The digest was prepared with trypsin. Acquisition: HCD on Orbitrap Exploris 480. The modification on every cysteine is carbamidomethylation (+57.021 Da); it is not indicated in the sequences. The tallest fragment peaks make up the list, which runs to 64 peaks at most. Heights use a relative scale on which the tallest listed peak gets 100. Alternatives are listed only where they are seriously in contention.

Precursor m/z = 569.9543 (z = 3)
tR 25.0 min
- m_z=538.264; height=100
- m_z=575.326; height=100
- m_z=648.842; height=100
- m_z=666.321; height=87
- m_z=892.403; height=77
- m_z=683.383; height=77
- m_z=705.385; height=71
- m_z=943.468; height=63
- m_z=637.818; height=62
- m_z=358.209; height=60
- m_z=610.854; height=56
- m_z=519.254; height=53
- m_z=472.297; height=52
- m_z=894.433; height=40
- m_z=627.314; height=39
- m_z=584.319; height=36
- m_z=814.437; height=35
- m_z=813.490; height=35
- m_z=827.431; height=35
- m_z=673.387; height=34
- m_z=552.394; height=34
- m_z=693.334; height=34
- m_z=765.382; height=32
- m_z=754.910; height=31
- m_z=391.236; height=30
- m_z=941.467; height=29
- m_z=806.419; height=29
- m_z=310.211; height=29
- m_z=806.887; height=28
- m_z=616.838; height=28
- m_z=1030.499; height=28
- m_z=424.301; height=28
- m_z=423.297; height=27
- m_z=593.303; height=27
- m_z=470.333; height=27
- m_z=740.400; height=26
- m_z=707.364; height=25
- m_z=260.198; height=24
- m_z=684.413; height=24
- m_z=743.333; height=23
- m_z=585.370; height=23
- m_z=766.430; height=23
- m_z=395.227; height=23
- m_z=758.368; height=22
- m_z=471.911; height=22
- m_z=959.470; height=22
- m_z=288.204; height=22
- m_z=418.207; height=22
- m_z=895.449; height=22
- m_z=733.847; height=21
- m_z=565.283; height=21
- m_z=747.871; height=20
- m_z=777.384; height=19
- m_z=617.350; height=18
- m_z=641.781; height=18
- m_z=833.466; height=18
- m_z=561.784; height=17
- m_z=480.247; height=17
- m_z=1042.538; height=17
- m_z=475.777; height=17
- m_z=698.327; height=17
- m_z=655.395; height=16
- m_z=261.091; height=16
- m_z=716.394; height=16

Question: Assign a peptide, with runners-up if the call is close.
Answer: VRAEGAVMEVFTQDR - 99%

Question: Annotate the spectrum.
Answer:
m/z 418.207: y3
m/z 519.254: y4
m/z 584.319: b6
m/z 666.321: y5
m/z 683.383: b7
m/z 758.368: b14-H2O(2+)
m/z 765.382: y6
m/z 814.437: b8
m/z 894.433: y7
m/z 943.468: b9
m/z 1042.538: b10

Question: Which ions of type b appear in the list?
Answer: b6, b7, b8, b9 and b10.

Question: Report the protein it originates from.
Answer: CheW-like domain-containing protein (MXAN_6030, Q1CZK8), residues 144 to 158.